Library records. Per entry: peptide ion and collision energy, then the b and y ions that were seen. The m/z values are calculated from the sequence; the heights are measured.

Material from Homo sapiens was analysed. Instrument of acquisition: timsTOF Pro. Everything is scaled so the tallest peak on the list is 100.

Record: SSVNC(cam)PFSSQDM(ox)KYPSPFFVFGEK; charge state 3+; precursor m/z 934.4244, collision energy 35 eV
274.1397	28	b3
388.1827	57	b4
480.2453	11	y4
485.7553	33	y8++
548.2133	84	b5
577.7977	35	y10++
579.3137	27	y5
645.2661	12	b6
659.3293	42	y11++
723.3768	31	y12++
726.3821	37	y6
742.8109	31	b13++
792.3345	19	b7
796.8945	38	y13++
824.3425	79	b14++
854.4080	18	y14++
872.8689	57	b15++
873.4505	11	y7
879.3665	13	b8
916.3849	45	b16++
918.4373	27	y15++
961.9533	40	y16++
970.5033	34	y8
1005.4693	33	y17++
1057.5353	18	y9
1079.0035	35	y18++
1127.5299	100	y19++
1154.5880	37	y10
1161.5139	33	b20++
1207.5452	30	y20++
1209.4841	18	b11
1235.0481	5	b21++
1264.5667	34	y21++
1314.1010	29	y22++
1317.6514	6	y11
1356.5195	31	b12

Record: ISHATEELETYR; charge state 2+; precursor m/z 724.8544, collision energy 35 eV
338.1823	40	y2
409.2194	100	b4
439.2299	18	y3
510.2671	63	b5
568.2726	50	y4
639.3097	37	b6
681.3566	41	y5
768.3522	40	b7
810.3992	77	y6
881.4363	54	b8
939.4418	29	y7
1010.4789	37	b9
1040.4895	80	y8
1111.5266	43	y9
1248.5854	10	y10

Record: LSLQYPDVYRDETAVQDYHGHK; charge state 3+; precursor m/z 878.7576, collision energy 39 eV
201.1234	56	b2
321.1613	54	y5++
341.1932	41	y3
442.2660	76	b4
442.7041	21	y7++
478.2521	19	y4
492.2383	34	y8++
527.7569	46	y9++
578.2807	51	y10++
605.3293	41	b5
641.3154	43	y5
756.3423	57	y6
778.3660	31	y13++
790.8832	44	b13++
817.4091	42	b7
859.8977	39	y14++
884.4009	47	y7
909.4319	38	y15++
966.9454	24	y16++
983.4694	48	y8
997.4787	33	b17++
1015.4717	92	y17++
1054.5065	32	y9
1097.0034	74	y18++
1155.5542	24	y10
1161.0327	100	y19++
1176.0505	30	b20++
1217.5747	15	y20++
1261.0908	32	y21++
1284.5968	16	y11

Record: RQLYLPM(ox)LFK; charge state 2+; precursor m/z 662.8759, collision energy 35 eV
294.1812	75	y2
398.2510	37	b3
407.2653	24	y3
554.3007	28	y4
561.3143	32	b4
651.3535	10	y5
674.3984	100	b5
764.4375	10	y6
771.4512	15	b6
918.4866	17	b7
1031.5707	5	b8
1040.5850	16	y8
1178.6390	23	b9

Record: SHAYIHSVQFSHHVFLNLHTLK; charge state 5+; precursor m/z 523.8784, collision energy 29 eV
249.6554	65	y4++
260.1969	41	y2
296.1353	75	b3
355.1745	45	b6++
361.2445	29	y3
398.6905	51	b7++
448.2247	72	b8++
459.1987	100	b4
498.3035	56	y4
512.2540	35	b9++
542.8293	33	y9++
572.2827	55	b5
679.8882	31	y11++
697.8336	55	b12++
709.3416	25	b6
725.4304	17	y6
796.3737	59	b7
838.5145	61	y7
889.4315	42	b15++
985.5829	42	y8
1084.6514	34	y9
1178.5903	8	b20++

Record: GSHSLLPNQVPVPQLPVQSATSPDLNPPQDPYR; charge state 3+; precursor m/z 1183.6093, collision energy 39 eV
435.2350	46	y3
595.3198	64	b6
692.3726	47	b7
784.4332	58	b15++
872.4261	42	y7
991.4843	54	y18++
1025.5576	42	b20++
1033.5425	55	b10
1048.0264	30	y19++
1119.5975	27	b22++
1130.5953	78	b11
1160.5820	100	y21++
1225.6373	48	b24++
1229.6637	29	b12
1258.6426	56	y23++
1339.2008	28	b26++
1477.7540	42	y27++
1557.7964	11	b30++

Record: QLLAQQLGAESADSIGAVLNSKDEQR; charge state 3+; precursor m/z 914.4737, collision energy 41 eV
242.1499	9	b2
303.1775	36	y2
355.2340	65	b3
426.2711	51	b4
432.2201	25	y3
438.7121	77	y7++
495.2542	30	y8++
544.7884	44	y9++
547.2471	25	y4
554.3297	61	b5
580.3069	32	y10++
608.8177	29	y11++
665.3597	56	y12++
675.3420	33	y5
682.3882	88	b6
708.8757	50	y13++
762.3741	22	y6
766.3892	30	y14++
795.4723	32	b7
845.4238	30	y16++
876.4170	30	y7
909.9451	25	y17++
923.5309	12	b9
945.4636	26	y18++
973.9743	49	y19++
989.5010	25	y8
1030.5164	100	y20++
1052.5735	36	b10
1088.5695	20	y9
1094.5457	71	y21++
1158.5750	14	y22++
1159.6066	29	y10
1194.0935	51	y23++
1210.6426	8	b12
1216.6281	44	y11
1250.6355	36	y24++
1416.7441	30	y13